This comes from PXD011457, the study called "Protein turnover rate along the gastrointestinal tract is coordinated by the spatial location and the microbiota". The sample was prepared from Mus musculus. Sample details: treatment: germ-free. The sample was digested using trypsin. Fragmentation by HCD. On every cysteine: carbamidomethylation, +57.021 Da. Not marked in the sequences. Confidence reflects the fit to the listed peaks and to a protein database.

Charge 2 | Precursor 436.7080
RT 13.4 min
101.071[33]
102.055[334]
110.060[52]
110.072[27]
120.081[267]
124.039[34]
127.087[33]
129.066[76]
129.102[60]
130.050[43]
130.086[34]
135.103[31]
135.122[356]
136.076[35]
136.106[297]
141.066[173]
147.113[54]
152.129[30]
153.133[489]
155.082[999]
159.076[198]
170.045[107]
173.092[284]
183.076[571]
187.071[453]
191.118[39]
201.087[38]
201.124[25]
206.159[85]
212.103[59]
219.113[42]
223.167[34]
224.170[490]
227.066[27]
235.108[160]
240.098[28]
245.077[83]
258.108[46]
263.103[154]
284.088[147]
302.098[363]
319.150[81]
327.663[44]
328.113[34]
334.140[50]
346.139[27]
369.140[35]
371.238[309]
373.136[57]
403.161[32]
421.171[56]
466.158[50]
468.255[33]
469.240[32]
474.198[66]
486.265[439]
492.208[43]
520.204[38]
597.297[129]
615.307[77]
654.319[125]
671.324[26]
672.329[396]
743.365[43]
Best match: EAGEDFAK[+6.0201]
Match confidence: 99%
Mods: a heavy SILAC label on K8
Formula: C31[13C]6H55N9O15
Theoretical neutral mass: 871.4019 Da
Matched intensity: 75%
Source protein: Mucin 17, cell surface associated (Muc17, E9PWP7)
Organism: Mus musculus
Measured neutral mass: 871.401 Da
Annotation: 183.076 = b2-H2O, 224.170 = y2, 153.133 = y1, 187.071 = int(GE), 486.265 = y4, 672.329 = y6, 302.098 = int(GED), 135.122 = y1-H2O, 102.055 = a1, 371.238 = y3, 136.106 = y1-NH3, 173.092 = a2, 120.081 = Imm-F, 159.076 = int(GE-CO), 235.108 = int(DF-CO), 263.103 = int(DF), 284.088 = int(GED-H2O), 597.297 = y5-H2O, 654.319 = y6-H2O, 206.159 = y2-H2O, 245.077 = int(ED), 615.307 = y5, 129.066 = int(AG), 373.136 = int(AGED), 334.140 = int(DFA), 258.108 = b3, 327.663 = y6-H2O²⁺, 743.365 = y7, 219.113 = int(FA), 191.118 = int(FA-CO), 201.087 = b2, 369.140 = b4-H2O, 468.255 = y4-H2O, 101.071 = int(AG-CO), 469.240 = y4-NH3, 240.098 = b3-H2O, 227.066 = int(ED-H2O)